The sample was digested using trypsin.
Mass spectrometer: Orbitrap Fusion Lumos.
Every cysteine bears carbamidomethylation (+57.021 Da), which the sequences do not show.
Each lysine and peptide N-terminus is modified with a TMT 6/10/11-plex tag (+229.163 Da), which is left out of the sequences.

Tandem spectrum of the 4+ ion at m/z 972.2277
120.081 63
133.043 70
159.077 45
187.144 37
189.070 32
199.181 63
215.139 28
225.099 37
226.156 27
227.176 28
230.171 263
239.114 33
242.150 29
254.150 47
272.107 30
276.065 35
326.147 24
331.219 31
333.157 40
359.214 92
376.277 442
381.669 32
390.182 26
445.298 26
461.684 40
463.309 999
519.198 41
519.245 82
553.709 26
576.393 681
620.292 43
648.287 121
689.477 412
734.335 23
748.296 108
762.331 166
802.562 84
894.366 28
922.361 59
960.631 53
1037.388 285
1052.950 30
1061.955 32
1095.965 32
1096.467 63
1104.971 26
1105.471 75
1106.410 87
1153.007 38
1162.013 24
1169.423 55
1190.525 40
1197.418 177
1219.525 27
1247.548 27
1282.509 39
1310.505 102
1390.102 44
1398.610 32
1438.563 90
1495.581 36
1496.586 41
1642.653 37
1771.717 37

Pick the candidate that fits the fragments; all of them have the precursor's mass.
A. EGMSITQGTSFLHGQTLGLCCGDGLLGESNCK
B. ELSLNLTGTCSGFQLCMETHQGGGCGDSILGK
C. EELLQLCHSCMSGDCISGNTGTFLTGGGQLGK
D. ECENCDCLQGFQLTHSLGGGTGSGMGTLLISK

D, that is, ECENCDCLQGFQLTHSLGGGTGSGMGTLLISK. The number of matched b and y ions is 2 for A, 2 for B, 2 for C and 18 for D.

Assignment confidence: 0.99
Peak labels: 120.081 -> immonium F, 133.043 -> immonium C(cam), 159.077 -> internal-GT, 187.144 -> internal-LT-CO, 189.070 -> internal-GM, 199.181 -> internal-LL-CO, 215.139 -> internal-LT, 225.099 -> internal-HS, 227.176 -> internal-LL, 230.171 -> tag ion, 239.114 -> internal-TH, 242.150 -> internal-LQ, 276.065 -> internal-CD, 326.147 -> internal-THS, 331.219 -> a1+, 333.157 -> internal-QGF, 359.214 -> b1+, 376.277 -> y1+, 445.298 -> y2-H2O+, 463.309 -> y2+, 519.245 -> b2+, 576.393 -> y3+, 620.292 -> a3+, 648.287 -> b3+, 689.477 -> y4+, 734.335 -> a4+, 762.331 -> b4+, 802.562 -> y5+, 894.366 -> a5+, 922.361 -> b5+, 960.631 -> y7+, 1037.388 -> b6+, 1052.950 -> b15-NH3++, 1095.965 -> b16-H2O++, 1096.467 -> b16-NH3++, 1104.971 -> b16++, 1153.007 -> b17-NH3++, 1169.423 -> a7+, 1197.418 -> b7+, 1282.509 -> a8+, 1310.505 -> b8+, 1438.563 -> b9+, 1495.581 -> b10+, 1496.586 -> b10+ 13C, 1642.653 -> b11+